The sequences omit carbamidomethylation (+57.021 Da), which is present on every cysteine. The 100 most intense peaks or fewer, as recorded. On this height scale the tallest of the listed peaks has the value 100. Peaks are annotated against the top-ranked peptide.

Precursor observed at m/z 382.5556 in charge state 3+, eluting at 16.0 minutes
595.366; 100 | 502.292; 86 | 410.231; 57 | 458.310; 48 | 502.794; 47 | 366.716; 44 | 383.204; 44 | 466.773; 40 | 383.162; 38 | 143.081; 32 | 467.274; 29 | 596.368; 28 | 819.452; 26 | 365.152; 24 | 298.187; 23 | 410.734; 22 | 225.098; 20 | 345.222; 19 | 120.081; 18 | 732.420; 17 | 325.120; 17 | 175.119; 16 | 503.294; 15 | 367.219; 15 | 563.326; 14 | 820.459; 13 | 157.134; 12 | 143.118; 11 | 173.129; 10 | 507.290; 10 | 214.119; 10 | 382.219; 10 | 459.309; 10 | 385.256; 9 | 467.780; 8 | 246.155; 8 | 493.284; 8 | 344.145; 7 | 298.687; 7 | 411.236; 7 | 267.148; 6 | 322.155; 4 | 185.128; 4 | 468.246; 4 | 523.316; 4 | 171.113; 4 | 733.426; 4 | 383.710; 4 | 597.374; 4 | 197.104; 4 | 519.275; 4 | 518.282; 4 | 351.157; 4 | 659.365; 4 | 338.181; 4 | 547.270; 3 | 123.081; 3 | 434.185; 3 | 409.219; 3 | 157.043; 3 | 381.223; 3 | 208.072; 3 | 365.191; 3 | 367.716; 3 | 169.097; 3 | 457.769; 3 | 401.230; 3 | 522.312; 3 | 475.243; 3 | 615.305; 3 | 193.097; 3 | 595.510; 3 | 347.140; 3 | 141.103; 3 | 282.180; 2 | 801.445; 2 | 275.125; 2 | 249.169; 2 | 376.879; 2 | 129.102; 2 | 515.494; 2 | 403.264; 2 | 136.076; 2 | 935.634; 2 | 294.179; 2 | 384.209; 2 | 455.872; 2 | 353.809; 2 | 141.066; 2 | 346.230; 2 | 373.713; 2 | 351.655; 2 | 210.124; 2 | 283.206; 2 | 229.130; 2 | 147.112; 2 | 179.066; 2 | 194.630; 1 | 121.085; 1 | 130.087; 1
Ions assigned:
* 175.119 = y1 +R
* 246.155 = y2 +A
* 345.222 = y3 +V
* 458.310 = y4 +L
* 595.366 = y5 +H
* 298.187 = y5^2+
* 732.420 = y6 +H
* 366.716 = y6^2+
* 819.452 = y7 +S
* 410.231 = y7^2+
* 466.773 = y8^2+ +L
* 502.292 = y9^2+ +A
* 143.081 = b1 +(+43.01)-V
* 214.119 = b2 +A
* 229.130 = y2-NH3
* 401.230 = y7-H2O^2+
* 457.769 = y8-H2O^2+
* 493.284 = y9-H2O^2+
* 267.148 = b5-H2O^2+
* 376.879 = precursor-NH3^3+
* 143.118 = VA-CO internal
* 157.134 = AL-CO internal
* 171.113 = VA internal
* 185.128 = AL internal
* 197.104 = SH-CO internal
* 225.098 = SH internal
* 275.125 = HH internal
* 338.181 = LSH internal
* 409.219 = ALSH internal
* 475.243 = LSHH internal
* 298.687 = y5^2+ M+1
* 367.219 = y6^2+ M+1
* 410.734 = y7^2+ M+1
* 411.236 = y7^2+ M+2
* 459.309 = y4 M+1
* 467.274 = y8^2+ M+1
* 467.780 = y8^2+ M+2
* 502.794 = y9^2+ M+1
* 503.294 = y9^2+ M+2
* 596.368 = y5 M+1
* 597.374 = y5 M+2
* 733.426 = y6 M+1
* 820.459 = y7 M+1
Leading candidate: (+43.01)-VALSHHLVAR, probability 0.99
PTMs: carbamylation on the N-terminus
Elemental formula: C50H84N18O13
Calculated monoisotopic mass: 1144.6465 Da
Mass error: -1.4 ppm
Protein: Clustered mitochondria protein homolog (CLUH, O75153)
Order not shown by the fragments: none

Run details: Species of origin: Homo sapiens. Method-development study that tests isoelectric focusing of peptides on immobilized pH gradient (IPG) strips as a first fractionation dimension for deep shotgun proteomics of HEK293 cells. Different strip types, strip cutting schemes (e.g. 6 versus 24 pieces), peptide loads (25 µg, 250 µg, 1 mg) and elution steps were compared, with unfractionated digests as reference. Sample details: run type: fraction series; strain: HEK293; material: cells; fraction: 18. The protease here was trypsin. Note that fragmentation was by HCD.